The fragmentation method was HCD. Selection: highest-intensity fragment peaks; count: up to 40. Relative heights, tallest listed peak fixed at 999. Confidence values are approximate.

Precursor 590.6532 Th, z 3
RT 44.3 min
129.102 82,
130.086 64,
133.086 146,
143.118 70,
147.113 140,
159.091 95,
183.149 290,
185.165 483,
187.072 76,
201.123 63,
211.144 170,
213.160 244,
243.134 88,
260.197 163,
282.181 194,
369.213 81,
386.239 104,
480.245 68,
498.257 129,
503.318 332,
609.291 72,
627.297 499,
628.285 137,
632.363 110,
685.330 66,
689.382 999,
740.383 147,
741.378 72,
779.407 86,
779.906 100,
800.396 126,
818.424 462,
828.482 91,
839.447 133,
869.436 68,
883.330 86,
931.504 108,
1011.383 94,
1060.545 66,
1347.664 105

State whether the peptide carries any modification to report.
No modification to report.

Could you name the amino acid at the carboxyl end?
K, that is, lysine.

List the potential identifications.
VLPIASEELEGEGSVLK
Estimated confidence: 99%

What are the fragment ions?
147.113 y1
260.197 y2
503.318 y5
632.363 y6
689.382 y7
818.424 y8
931.504 y9
1060.545 y10
1347.664 y13
779.407 y15++
213.160 b2
839.447 b8
129.102 y1-H2O
130.086 y1-NH3
185.165 a2
183.149 int. LP-CO
187.072 int. EG
211.144 int. LP
243.134 int. EL
282.181 int. PIA
369.213 int. PIAS
498.257 int. PIASE
627.297 int. PIASEE
779.906 y15++ isotope